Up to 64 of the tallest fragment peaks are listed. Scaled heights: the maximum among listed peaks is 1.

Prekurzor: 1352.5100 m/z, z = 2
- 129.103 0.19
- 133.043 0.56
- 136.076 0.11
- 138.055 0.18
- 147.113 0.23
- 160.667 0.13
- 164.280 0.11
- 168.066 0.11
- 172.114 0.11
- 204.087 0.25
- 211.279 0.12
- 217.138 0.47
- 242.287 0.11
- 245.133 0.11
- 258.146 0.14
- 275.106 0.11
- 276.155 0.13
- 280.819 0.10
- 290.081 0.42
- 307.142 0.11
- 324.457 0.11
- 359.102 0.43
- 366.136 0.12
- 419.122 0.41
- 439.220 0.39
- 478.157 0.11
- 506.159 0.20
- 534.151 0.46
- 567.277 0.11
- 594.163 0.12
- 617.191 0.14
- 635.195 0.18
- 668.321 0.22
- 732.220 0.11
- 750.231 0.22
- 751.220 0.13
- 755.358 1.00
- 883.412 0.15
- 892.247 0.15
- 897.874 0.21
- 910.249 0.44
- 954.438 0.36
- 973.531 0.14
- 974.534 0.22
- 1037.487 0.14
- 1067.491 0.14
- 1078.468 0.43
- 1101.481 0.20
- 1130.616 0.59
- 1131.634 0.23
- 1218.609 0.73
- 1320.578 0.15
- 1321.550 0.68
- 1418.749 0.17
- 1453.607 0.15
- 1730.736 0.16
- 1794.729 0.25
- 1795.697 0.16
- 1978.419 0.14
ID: DTC(cam)EEDC(cam)PGSTMGYM(ox)AQSTQYEK
Assignment confidence: 0.99
Bond coverage: 14 of 22; From protein: A-kinase anchor protein 4 (AKAP4, Q5JQC9); Position in protein: 564-586; Protein's organism: Homo sapiens; Order not fixed by the main ion series: D1-E4, P8-M12, G13-Y14
Ion assignments: y1-H2O 129.103; imm C(cam) 133.043; imm Y 136.076; y1 147.113; y2-H2O 258.146; y2 276.155; internal C(cam)E 290.081; b3-H2O 359.102; internal C(cam)EE 419.122; y3 439.220; a4 478.157; b4 506.159; internal C(cam)EED 534.151; y4 567.277; b5-H2O 617.191; b5 635.195; y5 668.321; b6-H2O 732.220; b6 750.231; y6 755.358; y7 883.412; b7-H2O 892.247; y16 2+ 897.874; b7 910.249; y8 954.438; y9-CH4SO 1037.487; y9 1101.481; y11 1321.550

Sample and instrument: The sample was obtained from Homo sapiens. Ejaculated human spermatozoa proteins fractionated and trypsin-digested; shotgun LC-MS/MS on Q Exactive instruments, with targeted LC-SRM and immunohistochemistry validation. Experimental condition: material: ejaculated spermatozoa. The digest was prepared with trypsin. Fragmentation was carried out by HCD.